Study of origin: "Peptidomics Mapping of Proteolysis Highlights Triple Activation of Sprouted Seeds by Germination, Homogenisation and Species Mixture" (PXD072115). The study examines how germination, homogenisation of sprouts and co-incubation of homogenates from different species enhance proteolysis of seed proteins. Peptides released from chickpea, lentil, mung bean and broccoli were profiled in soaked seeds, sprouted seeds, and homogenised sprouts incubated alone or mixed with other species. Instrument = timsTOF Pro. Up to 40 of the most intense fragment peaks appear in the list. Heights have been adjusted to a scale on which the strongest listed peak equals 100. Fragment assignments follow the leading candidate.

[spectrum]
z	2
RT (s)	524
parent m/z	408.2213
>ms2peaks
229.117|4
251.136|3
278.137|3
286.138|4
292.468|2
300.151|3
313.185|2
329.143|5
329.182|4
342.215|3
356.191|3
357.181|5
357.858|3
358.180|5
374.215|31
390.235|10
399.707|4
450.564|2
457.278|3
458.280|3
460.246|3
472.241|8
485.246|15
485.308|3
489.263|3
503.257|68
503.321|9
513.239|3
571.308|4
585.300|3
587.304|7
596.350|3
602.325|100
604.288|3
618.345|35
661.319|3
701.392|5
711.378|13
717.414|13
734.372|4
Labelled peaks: 229.117 VE internal, 286.138 VEG internal, 313.185 b3, 329.143 EGAA internal, 374.215 y4, 399.707 prec-NH3^2+, 485.246 y5-H2O, 503.257 y5, 585.300 y6-NH3, 602.325 y6, 701.392 y7
Top candidate: NVVEGAAR (prob. 99%)
Modifications: none
Monoisotopic mass: 814.4297 Da
Precursor mass error: -2.0 ppm
Share of listed intensity explained: 60%
Bond coverage: 4 of 7
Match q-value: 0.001
Organism: Cicer arietinum
Cleavage: one end was not made by the enzyme
Stretches of unproven order: G5-R8